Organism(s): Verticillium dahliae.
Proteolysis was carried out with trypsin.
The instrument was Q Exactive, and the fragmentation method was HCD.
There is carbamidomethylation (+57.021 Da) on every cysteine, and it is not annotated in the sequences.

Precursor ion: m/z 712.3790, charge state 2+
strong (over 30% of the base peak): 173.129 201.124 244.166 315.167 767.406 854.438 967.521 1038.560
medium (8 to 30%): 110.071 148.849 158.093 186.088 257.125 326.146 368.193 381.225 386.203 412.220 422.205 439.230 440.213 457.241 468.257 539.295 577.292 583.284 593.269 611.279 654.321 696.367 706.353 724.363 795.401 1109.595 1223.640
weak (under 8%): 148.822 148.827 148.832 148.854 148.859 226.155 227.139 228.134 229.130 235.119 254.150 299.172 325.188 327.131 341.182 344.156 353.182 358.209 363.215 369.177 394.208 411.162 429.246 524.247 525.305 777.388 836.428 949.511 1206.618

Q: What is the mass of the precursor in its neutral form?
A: 1422.743 Da = 2 × (m/z − 1.00728).

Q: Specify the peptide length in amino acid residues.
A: The peptide is 14 residues long.

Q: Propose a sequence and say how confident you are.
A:
1. SLNAALSLDASHPK: 99%

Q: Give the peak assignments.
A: {"immonium H": 110.071, "internal NA-28": 158.093, "a2": 173.129, "internal NA": 186.088, "b2": 201.124, "y2-18": 226.155, "y2-17": 227.139, "internal LN": 228.134, "internal HP": 235.119, "y2": 244.166, "internal NAA": 257.125, "internal LNA": 299.172, "b3": 315.167, "a4": 358.209, "y3-18": 363.215, "b4-18": 368.193, "b4-17": 369.177, "y3": 381.225, "b4": 386.203, "internal DASH": 411.162, "a5": 429.246, "b5-18": 439.230, "b5-17": 440.213, "b5": 457.241, "y4": 468.257, "y5": 539.295, "y6": 654.321, "y7": 767.406, "y8-18": 836.428, "y8": 854.438, "y9-18": 949.511, "y9": 967.521, "y10": 1038.560, "y11": 1109.595, "y12-17": 1206.618, "y12": 1223.640}